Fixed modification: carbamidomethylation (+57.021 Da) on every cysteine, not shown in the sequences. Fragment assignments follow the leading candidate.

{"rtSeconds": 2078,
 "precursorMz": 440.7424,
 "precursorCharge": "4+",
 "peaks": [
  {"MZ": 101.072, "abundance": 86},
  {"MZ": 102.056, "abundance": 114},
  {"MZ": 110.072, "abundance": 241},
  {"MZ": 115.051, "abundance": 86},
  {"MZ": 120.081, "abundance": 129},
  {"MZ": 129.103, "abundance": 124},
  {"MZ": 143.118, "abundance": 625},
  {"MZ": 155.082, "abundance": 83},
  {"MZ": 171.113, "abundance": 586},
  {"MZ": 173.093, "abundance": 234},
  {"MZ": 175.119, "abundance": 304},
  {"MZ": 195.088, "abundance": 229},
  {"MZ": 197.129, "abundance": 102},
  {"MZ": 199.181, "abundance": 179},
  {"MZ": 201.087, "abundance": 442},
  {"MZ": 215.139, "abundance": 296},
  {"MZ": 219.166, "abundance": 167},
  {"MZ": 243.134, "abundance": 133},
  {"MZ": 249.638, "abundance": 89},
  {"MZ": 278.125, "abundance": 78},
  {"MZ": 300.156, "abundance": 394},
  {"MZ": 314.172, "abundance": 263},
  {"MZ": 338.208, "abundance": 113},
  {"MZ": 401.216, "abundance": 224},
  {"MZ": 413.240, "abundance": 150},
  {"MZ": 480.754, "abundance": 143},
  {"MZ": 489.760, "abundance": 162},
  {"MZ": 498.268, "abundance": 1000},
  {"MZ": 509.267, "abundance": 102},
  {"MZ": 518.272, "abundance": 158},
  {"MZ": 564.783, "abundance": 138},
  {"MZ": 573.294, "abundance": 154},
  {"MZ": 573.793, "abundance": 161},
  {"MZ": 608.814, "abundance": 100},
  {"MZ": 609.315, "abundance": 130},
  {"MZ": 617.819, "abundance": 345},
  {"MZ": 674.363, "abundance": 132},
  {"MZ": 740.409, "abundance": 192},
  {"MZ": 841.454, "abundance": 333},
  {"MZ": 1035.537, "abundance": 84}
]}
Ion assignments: 101.07 -> Q immonium, 102.06 -> E immonium, 110.07 -> H immonium, 143.12 -> a2, 171.11 -> b2, 173.09 -> int(AE-CO), 175.12 -> y1, 195.09 -> int(GH), 201.09 -> int(AE), 215.14 -> int(EL-CO), 243.13 -> int(EL), 249.64 -> y4++, 300.16 -> b3, 314.17 -> int(AEL), 401.22 -> y3, 413.24 -> b4, 480.75 -> y7-H2O++, 489.76 -> y7++, 498.27 -> y4, 509.27 -> y8-H2O++, 518.27 -> y8++, 573.29 -> y9-H2O++, 573.79 -> y9-NH3++, 608.81 -> y10-H2O++, 609.32 -> y10-H2O++ isotope, 617.82 -> y10++, 674.36 -> y11++, 740.41 -> y5, 841.45 -> y6, 1035.54 -> y8
Best hit: VAELLAQGHTK[GG]PPER [secure]
PTMs: a diglycine remnant of ubiquitin on K11 | Chemical formula: C76H126N24O24 | Share of listed intensity explained: 86% | Bond coverage: 11 of 14 | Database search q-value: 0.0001 | From protein: F-box/WD repeat-containing protein 5 (FBXW5, Q969U6) | Position in protein: 327-341 | Neutral mass: 1758.940 Da | Order not fixed by the main ion series: V1-A2, A6-Q7, P13-E14

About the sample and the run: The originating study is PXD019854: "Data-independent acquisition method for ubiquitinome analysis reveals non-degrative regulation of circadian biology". Taxonomy: Homo sapiens. Recorded for this sample: strain: U2OS; material: cells; treatment: MG132 (proteasome inhibitor); dose: 10 µM; time: 4 h; medium: DMEM with 10% fetal bovine serum; extract: diGly (K-ε-GG) antibody enrichment; fraction: pool P2. Digestion enzyme: trypsin. Spectra from Q Exactive, fragmentation method HCD.